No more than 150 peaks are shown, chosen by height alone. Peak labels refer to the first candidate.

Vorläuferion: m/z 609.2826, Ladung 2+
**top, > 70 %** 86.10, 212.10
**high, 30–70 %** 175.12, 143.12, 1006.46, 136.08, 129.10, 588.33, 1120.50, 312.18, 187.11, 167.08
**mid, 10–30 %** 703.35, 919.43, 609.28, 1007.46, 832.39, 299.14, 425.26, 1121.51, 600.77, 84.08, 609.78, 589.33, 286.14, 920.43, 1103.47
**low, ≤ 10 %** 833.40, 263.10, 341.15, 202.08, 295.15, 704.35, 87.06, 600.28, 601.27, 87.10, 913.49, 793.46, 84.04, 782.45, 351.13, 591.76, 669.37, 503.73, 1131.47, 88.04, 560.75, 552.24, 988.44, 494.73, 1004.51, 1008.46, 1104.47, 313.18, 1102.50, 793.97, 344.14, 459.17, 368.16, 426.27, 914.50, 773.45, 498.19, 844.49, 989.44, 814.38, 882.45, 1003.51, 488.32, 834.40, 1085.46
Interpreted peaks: 84.04 (Imm-E-H2O); 86.10 (Imm-L/I); 87.06 (Imm-N); 87.10 (Imm-L/I M+1); 88.04 (Imm-D); 136.08 (Imm-Y); 175.12 (y1); 202.08 (int(NS)); 212.10 (b2); 295.15 (y2-NH3); 299.14 (b3); 312.18 (y2); 313.18 (y2 M+1); 368.16 (b4-H2O); 425.26 (y3); 426.27 (y3 M+1); 494.73 (y8-H2O++); 503.73 (y8++); 552.24 (y9-NH3++); 560.75 (y9++); 588.33 (y4); 589.33 (y4 M+1); 600.28 (precursor-H2O++); 600.77 (precursor-NH3++); 601.27 (precursor-NH3++ M+1); 609.28 (precursor++); 609.78 (precursor++ M+1); 703.35 (y5); 704.35 (y5 M+1); 814.38 (y6-H2O); 832.39 (y6); 833.40 (y6 M+1); 834.40 (y6 M+2); 919.43 (y7); 920.43 (y7 M+1); 988.44 (y8-H2O); 1006.46 (y8); 1007.46 (y8 M+1); 1008.46 (y8 M+2); 1102.50 (y9-H2O); 1103.47 (y9-NH3); 1104.47 (y9-NH3 M+1); 1120.50 (y9); 1121.51 (y9 M+1)
Putative peptide: PNSSEDYIHR 0.99
Calculated mass: 1216.5473 Da | Mass error: +2.8 ppm | Matched intensity: 74% | Bond coverage: 9 of 9 | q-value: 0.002 | Species: Mus musculus | Termini: one end was not made by the enzyme | Order not shown by the fragments: none

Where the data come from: The sample material stems from Mus musculus. The sample: material: nuclear extract; extract: GFP-trap immunoprecipitate. Digestion: trypsin. MS instrument: Q Exactive HF-X | fragmentation: HCD.